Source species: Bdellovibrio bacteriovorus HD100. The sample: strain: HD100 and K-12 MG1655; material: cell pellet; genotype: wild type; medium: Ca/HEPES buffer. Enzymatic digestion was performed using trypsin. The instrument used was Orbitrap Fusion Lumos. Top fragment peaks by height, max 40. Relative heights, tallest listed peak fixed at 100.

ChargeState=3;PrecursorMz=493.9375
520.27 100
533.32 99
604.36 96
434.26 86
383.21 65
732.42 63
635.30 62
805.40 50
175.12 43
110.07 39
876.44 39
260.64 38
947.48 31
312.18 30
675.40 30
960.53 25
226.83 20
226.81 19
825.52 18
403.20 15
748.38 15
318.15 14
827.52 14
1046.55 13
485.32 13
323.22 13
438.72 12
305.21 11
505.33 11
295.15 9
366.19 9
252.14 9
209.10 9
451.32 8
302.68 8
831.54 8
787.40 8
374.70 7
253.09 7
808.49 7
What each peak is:
ion	m/z
y1+	175.12
y2+	312.18
y3+	383.21
y4+	520.27
y4++	260.64
y5+	635.30
y5++	318.15
y6+	748.38
y6++	374.70
y7+	805.40
y7++	403.20
y8+	876.44
y8++	438.72
y9+	947.48
y10+	1046.55
b1+	434.26
b2+	533.32
b3+	604.36
b4+	675.40
b5+	732.42
b7+	960.53
y2-NH3+	295.15
y3-NH3+	366.19
y7-H2O+	787.40
a2+	505.33
int. HA	209.10
int. DH	253.09
Imm-H	110.07
intact tag	305.21
Peptide call: [TMTpro]-EVAAGLDHAHR, 0.99
Intensity explained: 88%
Cleavages seen: 10 of 10
Precursor neutral mass: 1478.791 Da